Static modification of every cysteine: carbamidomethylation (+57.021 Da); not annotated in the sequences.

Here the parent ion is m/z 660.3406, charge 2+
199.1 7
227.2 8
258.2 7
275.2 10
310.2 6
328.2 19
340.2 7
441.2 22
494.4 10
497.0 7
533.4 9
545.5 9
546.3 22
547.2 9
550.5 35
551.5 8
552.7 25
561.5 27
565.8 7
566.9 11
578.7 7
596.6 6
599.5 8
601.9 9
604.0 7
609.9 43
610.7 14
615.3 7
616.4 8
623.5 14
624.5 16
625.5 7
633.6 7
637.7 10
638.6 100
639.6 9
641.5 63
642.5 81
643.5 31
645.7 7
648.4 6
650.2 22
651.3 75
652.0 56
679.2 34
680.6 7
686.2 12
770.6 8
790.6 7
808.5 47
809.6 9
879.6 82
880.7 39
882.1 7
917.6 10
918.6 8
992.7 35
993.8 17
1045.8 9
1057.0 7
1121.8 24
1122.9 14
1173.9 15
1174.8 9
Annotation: 199.1 b(2); 258.2 y(2)-NH3; 275.2 y(2); 310.2 b(3)-H2O; 328.2 b(3); 340.2 y(5) 2+; 441.2 b(4); 494.4 b(5)-H2O; 497.0 y(8) 2+; 533.4 y(4)-NH3; 550.5 y(4); 551.5 y(4) iso1; 561.5 y(9) 2+; 609.9 y(10) 2+; 623.5 b(6)-H2O; 641.5 b(6); 651.3 precursor-H2O 2+; 679.2 y(5); 770.6 b(7); 790.6 y(6)-H2O; 808.5 y(6); 809.6 y(6) iso1; 879.6 y(7); 880.7 y(7) iso1; 917.6 b(8); 992.7 y(8); 993.8 y(8) iso1; 1045.8 b(9); 1121.8 y(9); 1122.9 y(9) iso1; 1173.9 b(10); 1174.8 b(10) iso1
Top candidate: TPELAEEFKQK (firm, 99%)
Modified residues: none
Calculated mass: 1318.6769 Da
Share of listed intensity explained: 57%
Cleavages seen: 10 of 10
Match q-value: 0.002
Residues the ladder does not order: none

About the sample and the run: Taxon: Homo sapiens. The sample: strain: HEK293T; material: cells; pre-treatment: okadaic acid 200 nM, 3 h; extract: immunoprecipitate, SDS-PAGE gel band, in-gel trypsin digest. The proteins were cleaved with trypsin. Spectrometer: LTQ Orbitrap Elite. Fragment tolerance: 0.5 m/z.